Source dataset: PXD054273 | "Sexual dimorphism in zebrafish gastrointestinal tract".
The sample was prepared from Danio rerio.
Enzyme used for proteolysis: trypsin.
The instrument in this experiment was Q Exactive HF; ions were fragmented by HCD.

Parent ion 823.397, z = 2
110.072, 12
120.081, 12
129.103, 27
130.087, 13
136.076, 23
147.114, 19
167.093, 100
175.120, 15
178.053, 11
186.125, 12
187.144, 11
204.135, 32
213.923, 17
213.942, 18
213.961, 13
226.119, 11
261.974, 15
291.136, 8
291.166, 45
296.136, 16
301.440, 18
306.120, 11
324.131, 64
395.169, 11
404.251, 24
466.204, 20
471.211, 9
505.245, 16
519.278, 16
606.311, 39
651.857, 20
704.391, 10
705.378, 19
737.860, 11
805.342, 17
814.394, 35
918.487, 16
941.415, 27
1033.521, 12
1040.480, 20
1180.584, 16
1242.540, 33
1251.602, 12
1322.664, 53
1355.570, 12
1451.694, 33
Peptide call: H[+57.0215]EAAFDNVVSDLSGK, probability 70%; else HE[+57.0215]AAFDNVVSDLSGK, probability 10%; else [+57.0215]-HEAAFDNVVSDLSGK, probability 5%
The site of the modification is ambiguous.
Organism: Danio rerio | Measured neutral mass: 1644.779 Da
Annotation, assuming the first:
110.072: immonium H
120.081: immonium F
129.103: y1-H2O
130.087: y1-NH3
147.114: y1
167.093: a1
186.125: y2-H2O
204.135: y2
291.166: y3
296.136: a2
306.120: b2-H2O
324.131: b2
395.169: b3
404.251: y4
466.204: b4
471.211: b8++
519.278: y5
606.311: y6
705.378: y7
814.394: parent-H2O++
918.487: y9
941.415: b8
1033.521: y10
1040.480: b9
1180.584: y11
1242.540: b11
1322.664: y13
1451.694: y14